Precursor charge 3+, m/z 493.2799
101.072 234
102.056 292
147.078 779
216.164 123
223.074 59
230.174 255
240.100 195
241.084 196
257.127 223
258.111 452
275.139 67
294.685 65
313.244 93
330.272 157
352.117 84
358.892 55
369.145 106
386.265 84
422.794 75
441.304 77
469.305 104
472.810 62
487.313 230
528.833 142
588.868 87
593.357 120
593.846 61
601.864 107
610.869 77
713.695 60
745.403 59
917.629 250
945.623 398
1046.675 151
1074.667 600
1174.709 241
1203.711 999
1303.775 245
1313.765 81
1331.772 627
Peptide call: TK(tmt)EK(tmt)EEQQ
Probability: 0.98
Chemical formula: C57[13C]8H110N14[15N]2O22 | Organism: Mus musculus | Precursor neutral mass: 1476.818 Da | Stretches of unproven order: T1-E3
Labelled peaks: 101.072 -> imm(Q), 102.056 -> imm(E), 147.078 -> y1, 230.174 -> whole tag, 257.127 -> y2-H2O, 258.111 -> y2-NH3, 275.139 -> y2, 294.685 -> b3^2, 441.304 -> b2-H2O, 469.305 -> internal-K(tmt)E-H2O, 487.313 -> internal-K(tmt)E, 528.833 -> b5-H2O^2, 593.357 -> b6-H2O^2, 593.846 -> b6-NH3^2, 745.403 -> internal-EK(tmt)EE, 917.629 -> a4, 945.623 -> b4, 1046.675 -> a5, 1074.667 -> b5, 1203.711 -> b6, 1303.775 -> a7, 1313.765 -> b7-H2O, 1331.772 -> b7

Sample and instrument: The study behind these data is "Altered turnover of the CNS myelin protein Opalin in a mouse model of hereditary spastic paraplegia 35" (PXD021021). Sample origin: Mus musculus. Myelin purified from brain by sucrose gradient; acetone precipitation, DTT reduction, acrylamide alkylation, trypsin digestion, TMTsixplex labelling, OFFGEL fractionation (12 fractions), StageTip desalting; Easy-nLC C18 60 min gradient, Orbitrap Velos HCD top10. The peptides come from proteins digested with trypsin. Note that the instrument was LTQ Orbitrap Velos. Fragments with a clear isotope pattern were recalculated as singly charged ions.